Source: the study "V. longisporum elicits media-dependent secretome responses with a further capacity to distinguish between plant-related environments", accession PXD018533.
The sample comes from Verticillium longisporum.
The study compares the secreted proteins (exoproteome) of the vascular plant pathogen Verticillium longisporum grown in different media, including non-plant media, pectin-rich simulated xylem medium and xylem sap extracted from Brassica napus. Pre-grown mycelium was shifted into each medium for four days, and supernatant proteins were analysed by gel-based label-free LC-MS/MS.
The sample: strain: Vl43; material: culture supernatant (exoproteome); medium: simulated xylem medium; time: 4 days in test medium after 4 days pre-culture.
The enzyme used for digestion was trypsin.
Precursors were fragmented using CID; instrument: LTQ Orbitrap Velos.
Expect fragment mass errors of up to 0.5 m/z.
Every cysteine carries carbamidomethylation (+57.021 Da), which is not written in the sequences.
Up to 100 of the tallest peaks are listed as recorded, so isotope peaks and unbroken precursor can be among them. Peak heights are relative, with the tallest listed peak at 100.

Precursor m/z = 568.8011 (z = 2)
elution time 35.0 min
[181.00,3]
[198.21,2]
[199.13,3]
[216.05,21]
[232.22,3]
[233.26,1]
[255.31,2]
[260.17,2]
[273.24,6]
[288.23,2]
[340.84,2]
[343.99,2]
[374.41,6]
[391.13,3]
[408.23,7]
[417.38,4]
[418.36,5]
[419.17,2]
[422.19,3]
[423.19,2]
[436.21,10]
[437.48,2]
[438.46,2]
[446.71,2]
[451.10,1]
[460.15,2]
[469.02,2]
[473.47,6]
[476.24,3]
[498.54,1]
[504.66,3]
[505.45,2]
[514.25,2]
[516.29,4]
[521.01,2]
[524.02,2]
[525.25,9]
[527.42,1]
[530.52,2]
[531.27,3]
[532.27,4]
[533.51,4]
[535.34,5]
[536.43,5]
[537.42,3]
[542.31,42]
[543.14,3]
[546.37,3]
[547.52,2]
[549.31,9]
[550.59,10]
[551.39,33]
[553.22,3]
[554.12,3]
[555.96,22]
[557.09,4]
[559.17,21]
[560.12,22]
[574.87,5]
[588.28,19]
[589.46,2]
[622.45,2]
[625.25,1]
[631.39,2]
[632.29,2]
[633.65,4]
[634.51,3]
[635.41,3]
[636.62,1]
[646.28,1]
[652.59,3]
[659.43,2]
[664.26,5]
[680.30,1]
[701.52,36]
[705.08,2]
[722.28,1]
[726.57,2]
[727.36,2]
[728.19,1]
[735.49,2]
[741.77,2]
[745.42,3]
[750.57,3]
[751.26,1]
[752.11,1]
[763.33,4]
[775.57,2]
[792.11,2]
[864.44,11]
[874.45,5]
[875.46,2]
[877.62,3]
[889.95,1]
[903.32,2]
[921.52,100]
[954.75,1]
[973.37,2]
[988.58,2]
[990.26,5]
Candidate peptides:
1. SQGYLDVNLK (confidence 0.99)
Elemental formula: C50H81N13O17; Error: +0.3 ppm; Intensity explained: 48%; Order not shown by the fragments: L9-K10
Peak labels:
b2-H2O+: 198.21
b2-NH3+: 199.13
b2+: 216.05
y2+: 260.17
b3+: 273.24
y3+: 374.41
a4+: 408.23
b4+: 436.21
y4+: 473.47
y9++: 525.25
b5-H2O+: 531.27
b5-NH3+: 532.27
b5+: 549.31
precursor-H2O++: 560.12
y5+: 588.28
y5+ M+1: 589.46
b6+: 664.26
y6+: 701.52
b7-H2O+: 745.42
b7+: 763.33
y7+: 864.44
y8+: 921.52